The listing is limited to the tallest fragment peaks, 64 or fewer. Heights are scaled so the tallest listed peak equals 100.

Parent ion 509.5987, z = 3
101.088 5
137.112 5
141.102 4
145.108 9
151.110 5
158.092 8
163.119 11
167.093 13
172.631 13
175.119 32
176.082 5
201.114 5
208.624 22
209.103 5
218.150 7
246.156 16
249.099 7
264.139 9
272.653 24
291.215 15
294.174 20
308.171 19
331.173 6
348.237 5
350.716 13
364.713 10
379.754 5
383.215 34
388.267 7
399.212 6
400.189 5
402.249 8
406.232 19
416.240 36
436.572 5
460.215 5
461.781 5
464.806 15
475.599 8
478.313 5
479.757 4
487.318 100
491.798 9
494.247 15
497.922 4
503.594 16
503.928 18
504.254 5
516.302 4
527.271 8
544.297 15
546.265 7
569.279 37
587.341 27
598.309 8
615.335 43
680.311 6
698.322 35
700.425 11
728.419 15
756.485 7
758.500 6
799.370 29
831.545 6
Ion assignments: 145.108 is tag ion | 151.110 is b1^2 | 158.092 is y1-NH3 | 175.119 is y1 | 208.624 is b2^2 | 209.103 is int(HA) | 246.156 is y2 | 264.139 is b3-NH3^2 | 272.653 is b3^2 | 308.171 is b4^2 | 364.713 is b5^2 | 383.215 is y3 | 399.212 is b2-NH3 | 400.189 is y6^2 | 406.232 is b6-H2O^2 | 416.240 is b2 | 479.757 is b7^2 | 503.594 is prec-H2O^3 | 503.928 is prec-NH3^3 | 516.302 is a3 | 527.271 is b3-NH3 | 544.297 is b3 | 569.279 is y4 | 587.341 is a4 | 598.309 is b4-NH3 | 615.335 is b4 | 680.311 is y5-H2O | 698.322 is y5 | 700.425 is a5 | 728.419 is b5 | 799.370 is y6
Best candidate: (itraq4)-RDQALTEE(cam)HAR (0.70) / (itraq4)-RDQALTEEH(cam)AR (0.10) / (itraq4)-RDQALTE(cam)EHAR (0.10)
Protein match: Alpha-actinin-1 (ACTN1, P12814)
Species: Homo sapiens

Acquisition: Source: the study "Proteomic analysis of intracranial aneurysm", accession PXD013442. Species sampled: Homo sapiens. Conditions of this sample: material: brain vessel tissue; groups in itraq mix: control and three intracranial aneurysm subgroups (pooled). Digest: trypsin. The measurements used LTQ Orbitrap as the mass spectrometer and HCD for fragmentation.